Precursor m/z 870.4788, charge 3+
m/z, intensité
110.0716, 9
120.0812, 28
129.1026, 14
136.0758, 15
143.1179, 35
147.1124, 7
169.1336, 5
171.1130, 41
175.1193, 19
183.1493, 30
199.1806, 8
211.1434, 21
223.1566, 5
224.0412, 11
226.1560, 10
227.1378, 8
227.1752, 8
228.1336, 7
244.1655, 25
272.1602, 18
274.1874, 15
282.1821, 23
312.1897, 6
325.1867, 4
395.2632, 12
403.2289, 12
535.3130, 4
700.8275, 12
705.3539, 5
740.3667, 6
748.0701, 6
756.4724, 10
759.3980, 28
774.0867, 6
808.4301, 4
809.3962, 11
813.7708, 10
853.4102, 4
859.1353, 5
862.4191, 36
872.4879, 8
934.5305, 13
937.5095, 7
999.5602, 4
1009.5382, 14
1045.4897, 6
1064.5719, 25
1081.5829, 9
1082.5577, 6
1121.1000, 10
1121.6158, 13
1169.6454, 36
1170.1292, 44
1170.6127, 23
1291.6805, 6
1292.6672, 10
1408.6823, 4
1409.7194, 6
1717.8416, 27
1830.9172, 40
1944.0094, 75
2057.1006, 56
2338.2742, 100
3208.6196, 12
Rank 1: GLTPLAILLTHAHFDHIGALDEVR
Estimated probability: 99%
Modified residues: none; Molecular formula: C119H189N33O33; Monoisotopic mass: 2608.4126 Da; Matched intensity: 68%; Bond coverage: 16 of 23; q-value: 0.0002; From protein: Probable metallo-hydrolase YqgX (yqgX, P54501); Taxon: Bacillus subtilis; Precursor neutral mass: 2608.415 Da; Residues the ladder does not order: G1-L2, T10-H11, H13-D15, G18-D21
Ion assignments: 175.1193 y1, 274.1874 y2, 403.2289 y3, 759.3980 y7, 872.4879 y8, 1009.5382 y9, 1408.6823 y12, 740.3667 y13++, 1717.8416 y15, 1830.9172 y16, 1944.0094 y17, 2057.1006 y18, 1064.5719 y19++, 1121.1000 y20++, 2338.2742 y21, 1169.6454 y21++, 813.7708 y22+++, 171.1130 b2, 272.1602 b3, 143.1179 a2, 244.1655 a3, 183.1493 int. PL-CO, 199.1806 int. IL-CO, 211.1434 int. PL, 227.1752 int. IL, 282.1821 int. PLA, 312.1897 int. LTP, 395.2632 int. PLAI, 110.0716 immonium H, 120.0812 immonium F

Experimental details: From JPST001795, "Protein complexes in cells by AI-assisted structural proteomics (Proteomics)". This one is from Bacillus subtilis subsp. subtilis str. 168. Experimental condition: strain: 168. Enzymatic digestion was performed using trypsin. Instrument for these spectra: Q Exactive.